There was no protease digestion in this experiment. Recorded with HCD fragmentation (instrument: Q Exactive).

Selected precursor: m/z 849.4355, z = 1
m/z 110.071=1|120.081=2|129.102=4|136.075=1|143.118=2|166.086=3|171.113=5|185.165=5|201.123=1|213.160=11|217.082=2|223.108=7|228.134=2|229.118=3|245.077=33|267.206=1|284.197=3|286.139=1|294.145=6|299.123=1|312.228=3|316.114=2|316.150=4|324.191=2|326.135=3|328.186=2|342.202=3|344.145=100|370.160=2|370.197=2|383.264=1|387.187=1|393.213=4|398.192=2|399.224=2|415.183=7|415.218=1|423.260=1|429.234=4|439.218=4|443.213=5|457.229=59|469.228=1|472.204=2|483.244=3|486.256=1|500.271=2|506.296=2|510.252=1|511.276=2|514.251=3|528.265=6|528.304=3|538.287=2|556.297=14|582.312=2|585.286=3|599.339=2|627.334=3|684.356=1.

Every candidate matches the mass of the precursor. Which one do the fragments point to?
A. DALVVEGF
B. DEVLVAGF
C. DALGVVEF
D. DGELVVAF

Option B, DEVLVAGF. Matches among the b and y ions: 5 for A, 11 for B, 2 for C and 4 for D.

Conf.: 99%
Peak assignments: y1+ (166.086), y2+ (223.108), y3+ (294.145), y4+ (393.213), y5+ (506.296), b2+ (245.077), b3+ (344.145), b4+ (457.229), b5+ (556.297), b6+ (627.334), b7+ (684.356), b4-H2O+ (439.218), b5-H2O+ (538.287), a2+ (217.082), a3+ (316.150), a4+ (429.234), a5+ (528.304), a6+ (599.339), int(VA-CO) (143.118), int(VA) (171.113), int(VL-CO) (185.165), int(EV-CO) (201.123), int(VL) (213.160), int(VAG) (228.134), int(EV) (229.118), int(LVA) (284.197), int(VLV) (312.228), int(EVL-H2O) (324.191), int(EVL) (342.202), int(VLVA) (383.264), imm. F (120.081)